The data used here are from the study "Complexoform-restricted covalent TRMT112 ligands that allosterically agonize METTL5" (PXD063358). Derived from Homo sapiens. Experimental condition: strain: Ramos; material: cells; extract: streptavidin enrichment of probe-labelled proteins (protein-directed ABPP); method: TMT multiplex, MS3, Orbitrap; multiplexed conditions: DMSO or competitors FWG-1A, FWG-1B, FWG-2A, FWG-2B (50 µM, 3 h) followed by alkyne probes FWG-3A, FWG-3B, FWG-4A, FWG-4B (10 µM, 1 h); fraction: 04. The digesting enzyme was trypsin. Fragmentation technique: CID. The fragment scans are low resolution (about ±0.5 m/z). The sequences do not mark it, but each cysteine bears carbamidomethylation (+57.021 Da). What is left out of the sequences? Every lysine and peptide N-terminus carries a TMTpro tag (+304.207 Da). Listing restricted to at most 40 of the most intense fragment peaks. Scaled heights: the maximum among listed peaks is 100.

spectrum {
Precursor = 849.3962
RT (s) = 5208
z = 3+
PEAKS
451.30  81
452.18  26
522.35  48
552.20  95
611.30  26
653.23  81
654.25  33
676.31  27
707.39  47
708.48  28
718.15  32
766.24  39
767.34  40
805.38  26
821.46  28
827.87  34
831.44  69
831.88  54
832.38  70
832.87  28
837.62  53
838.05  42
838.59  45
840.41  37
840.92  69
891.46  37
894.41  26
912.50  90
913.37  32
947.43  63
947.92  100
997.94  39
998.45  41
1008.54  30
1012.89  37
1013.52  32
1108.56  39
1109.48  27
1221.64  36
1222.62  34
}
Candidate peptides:
  TEDDFPVIETSNQLTCGCR, secure
Formula: C99[13C]7H169N27[15N]2O39S2; Calculated mass: 2545.1749 Da; Precursor mass error: -3.2 ppm; Intensity explained: 42%; Bond coverage: 9 of 18; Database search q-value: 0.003; Observed mass: 2545.167 Da; Order taken from the database: T1-F5, P6-V7, T10-S11, C16-R19
Identified fragments: y_4 552.20 | b_8++ 611.30 | y_5 653.23 | y_5 13C 654.25 | b_9++ 676.31 | y_6 766.24 | y_7 894.41 | b_5 912.50 | b_5 13C 913.37 | b_14++ 947.92 | b_15++ 998.45 | y_8 1008.54 | b_7 1108.56 | b_7 13C 1109.48 | b_8 1221.64 | b_8 13C 1222.62